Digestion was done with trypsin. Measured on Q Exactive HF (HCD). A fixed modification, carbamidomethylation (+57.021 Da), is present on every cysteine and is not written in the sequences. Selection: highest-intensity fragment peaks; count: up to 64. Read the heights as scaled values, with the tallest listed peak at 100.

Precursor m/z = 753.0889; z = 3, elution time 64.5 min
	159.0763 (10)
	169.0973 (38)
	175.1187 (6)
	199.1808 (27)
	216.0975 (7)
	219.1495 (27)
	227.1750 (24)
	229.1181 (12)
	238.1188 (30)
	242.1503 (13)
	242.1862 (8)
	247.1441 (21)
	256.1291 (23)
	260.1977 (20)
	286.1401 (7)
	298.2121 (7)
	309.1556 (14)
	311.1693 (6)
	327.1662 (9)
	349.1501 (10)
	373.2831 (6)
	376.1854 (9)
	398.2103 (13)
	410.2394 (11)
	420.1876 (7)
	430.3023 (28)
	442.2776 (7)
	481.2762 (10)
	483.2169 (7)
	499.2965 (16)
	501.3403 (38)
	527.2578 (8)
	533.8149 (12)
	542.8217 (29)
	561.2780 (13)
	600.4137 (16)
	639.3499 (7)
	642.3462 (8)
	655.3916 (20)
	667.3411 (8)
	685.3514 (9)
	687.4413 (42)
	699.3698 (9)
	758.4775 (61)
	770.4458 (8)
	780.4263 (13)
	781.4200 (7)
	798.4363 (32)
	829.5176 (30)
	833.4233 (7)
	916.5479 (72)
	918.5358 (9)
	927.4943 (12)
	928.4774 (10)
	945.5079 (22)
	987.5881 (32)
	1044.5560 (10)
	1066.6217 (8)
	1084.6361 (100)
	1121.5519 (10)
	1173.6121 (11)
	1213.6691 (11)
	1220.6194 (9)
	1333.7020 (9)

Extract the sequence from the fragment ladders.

In neutral form, the 3+ precursor at m/z 753.0889 has a mass of 2256.245 Da.

y ladder, read from the C-terminal end, beginning with water plus a proton (19.018):
y2 260.1977: +241.1799 = a gap (could be K + L/I, in either order)
y3 373.2831: +113.0854 = L/I
y4 430.3023: +57.0192 = G
y5 501.3403: +71.0380 = A
y6 600.4137: +99.0734 = V
y7 687.4413: +87.0276 = S
y8 758.4775: +71.0362 = A
y9 829.5176: +71.0401 = A
y10 916.5479: +87.0303 = S
y11 987.5881: +71.0402 = A
y12 1084.6361: +97.0480 = P
y13 1213.6691: +129.0330 = E
Delta (MH+ - last y): 1043.58 = residues not identified by this step

b ladder as read from the N-terminus, with a proton (1.007) as the base:
b2 227.1750: +226.1677 = tentatively L/I + L/I
b3 298.2121: +71.0371 = A
b(n) 642.3462: +344.1341 = residues not identified by this step
b(n) 699.3698: +57.0236 = G
b(n) 798.4363: +99.0665 = V
b(n) 945.5079: +147.0716 = F
b(n) 1173.6121: +228.1042 = a gap (could be D + L/I, or E + V, or M + P, or N + N, in either order)

Given the precursor mass, the b ion at 945.5079 and the y ion at 1213.6691 break bonds that are 99.08 apart: V

Putting the steps together: (226.1677 Da)A(344.1341 Da)GVFVEPASAASVAGL(241.1799 Da). This is not a full sequence. L is written for L/I.

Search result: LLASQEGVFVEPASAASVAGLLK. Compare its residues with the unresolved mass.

226.1677 = LL (calculated 226.168)
344.1341 = SQE (calculated 344.133)
241.1799 = LK (calculated 241.179)
Peptide mass: 2256.237 Da (calculated).

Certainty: confident
Fragment matches:
internal AS: 159.0763
internal PA: 169.0973
a2: 199.1808
internal SQ: 216.0975
internal VF-28: 219.1495
b2: 227.1750
internal VE: 229.1181
internal PAS-18: 238.1188
internal AGL: 242.1503
y2-18: 242.1862
internal VF: 247.1441
internal PAS: 256.1291
y2: 260.1977
internal EGV: 286.1401
b3: 298.2121
internal PASA: 327.1662
y3: 373.2831
internal FVE: 376.1854
y4: 430.3023
y5: 501.3403
y12-18^2: 533.8149
y12^2: 542.8217
y6: 600.4137
b6: 642.3462
y7: 687.4413
b7: 699.3698
y8: 758.4775
a8: 770.4458
b8-18: 780.4263
b8-17: 781.4200
b8: 798.4363
y9: 829.5176
y10: 916.5479
b9-18: 927.4943
b9-17: 928.4774
b9: 945.5079
y11: 987.5881
y12-18: 1066.6217
y12: 1084.6361
b11: 1173.6121
y13: 1213.6691